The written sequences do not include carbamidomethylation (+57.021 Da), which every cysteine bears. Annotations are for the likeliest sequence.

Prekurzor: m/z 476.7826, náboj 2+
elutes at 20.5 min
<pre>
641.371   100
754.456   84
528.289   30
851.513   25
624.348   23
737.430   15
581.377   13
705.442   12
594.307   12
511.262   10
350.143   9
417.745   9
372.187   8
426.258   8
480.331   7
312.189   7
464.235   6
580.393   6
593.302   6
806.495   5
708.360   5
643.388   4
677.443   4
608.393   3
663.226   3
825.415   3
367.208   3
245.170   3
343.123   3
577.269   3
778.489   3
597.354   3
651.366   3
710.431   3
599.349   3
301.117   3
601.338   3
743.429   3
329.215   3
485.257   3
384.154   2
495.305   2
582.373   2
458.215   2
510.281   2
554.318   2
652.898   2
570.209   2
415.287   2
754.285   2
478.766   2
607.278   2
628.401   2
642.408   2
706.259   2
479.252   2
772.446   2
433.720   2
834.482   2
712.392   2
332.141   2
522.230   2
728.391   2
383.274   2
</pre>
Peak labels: 372.187 is y3, 528.289 is y4, 641.371 is y5, 754.456 is y6, 851.513 is y7, 426.258 is y7^2, 312.189 is b3, 581.377 is b5, 806.495 is b7, 510.281 is y4-H2O, 511.262 is y4-NH3, 624.348 is y5-NH3, 737.430 is y6-NH3, 834.482 is y7-NH3, 417.745 is y7-NH3^2, 778.489 is a7, 383.274 is int LLR, 480.331 is int PLLR, 495.305 is int LRPQ, 705.442 is int PLLRPQ
What it could be:
1. TPLLRPQQ	almost certain
Elemental formula: C42H73N13O12 | Bond coverage: 6 of 7 | Precursor neutral mass: 951.551 Da

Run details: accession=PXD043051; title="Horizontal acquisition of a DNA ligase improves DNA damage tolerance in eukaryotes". This sample is of Adineta vaga origin. Sample conditions: material: whole animal soluble protein extract. Proteolysis: trypsin. These spectra were measured on timsTOF Pro.